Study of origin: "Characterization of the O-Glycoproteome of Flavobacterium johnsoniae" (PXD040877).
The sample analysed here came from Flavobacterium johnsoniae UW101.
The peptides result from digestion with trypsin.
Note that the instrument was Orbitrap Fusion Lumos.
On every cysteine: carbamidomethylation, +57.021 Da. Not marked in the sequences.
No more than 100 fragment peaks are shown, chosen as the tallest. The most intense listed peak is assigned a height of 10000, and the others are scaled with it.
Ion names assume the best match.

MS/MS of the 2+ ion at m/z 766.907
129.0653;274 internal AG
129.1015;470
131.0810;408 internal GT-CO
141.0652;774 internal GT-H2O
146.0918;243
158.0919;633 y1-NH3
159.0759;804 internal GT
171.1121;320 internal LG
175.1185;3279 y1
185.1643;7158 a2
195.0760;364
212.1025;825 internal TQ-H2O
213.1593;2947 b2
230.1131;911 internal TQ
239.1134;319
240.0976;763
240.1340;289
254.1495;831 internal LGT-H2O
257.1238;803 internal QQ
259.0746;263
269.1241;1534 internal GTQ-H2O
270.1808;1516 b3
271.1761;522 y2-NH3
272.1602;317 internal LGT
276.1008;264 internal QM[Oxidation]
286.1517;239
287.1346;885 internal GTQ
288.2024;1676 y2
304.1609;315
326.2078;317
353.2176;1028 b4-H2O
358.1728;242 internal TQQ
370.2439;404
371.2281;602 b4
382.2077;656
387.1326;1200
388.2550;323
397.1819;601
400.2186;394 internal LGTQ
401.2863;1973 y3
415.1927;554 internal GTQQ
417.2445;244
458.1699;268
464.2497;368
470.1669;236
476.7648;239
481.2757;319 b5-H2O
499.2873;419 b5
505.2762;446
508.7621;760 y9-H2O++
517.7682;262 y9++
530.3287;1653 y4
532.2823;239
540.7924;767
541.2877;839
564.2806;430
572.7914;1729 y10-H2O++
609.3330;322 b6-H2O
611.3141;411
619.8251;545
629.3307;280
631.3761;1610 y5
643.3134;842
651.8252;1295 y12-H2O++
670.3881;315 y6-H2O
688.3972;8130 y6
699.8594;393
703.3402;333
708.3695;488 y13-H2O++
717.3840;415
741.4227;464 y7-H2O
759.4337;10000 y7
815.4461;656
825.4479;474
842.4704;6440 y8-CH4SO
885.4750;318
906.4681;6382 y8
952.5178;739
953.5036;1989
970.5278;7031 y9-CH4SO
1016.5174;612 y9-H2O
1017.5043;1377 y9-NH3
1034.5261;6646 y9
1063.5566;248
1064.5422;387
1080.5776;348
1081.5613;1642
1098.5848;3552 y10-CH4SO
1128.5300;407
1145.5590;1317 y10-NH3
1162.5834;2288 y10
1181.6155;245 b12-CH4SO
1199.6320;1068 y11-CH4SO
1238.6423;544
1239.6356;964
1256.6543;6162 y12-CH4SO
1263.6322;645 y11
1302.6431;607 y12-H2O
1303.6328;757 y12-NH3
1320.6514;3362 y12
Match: VLGTQQM[Oxidation]AGTELLR
ID confidence: 99%
Molecular formula: C64H113N19O22S
Intensity explained: 83%
Bond coverage: 12 of 13
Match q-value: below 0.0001
Protein match: Efflux transporter, RND family, MFP subunit (Fjoh_1672, A5FJB3)
Residues: 207-220
Species: Flavobacterium johnsoniae
Order not shown by the fragments: V1-L2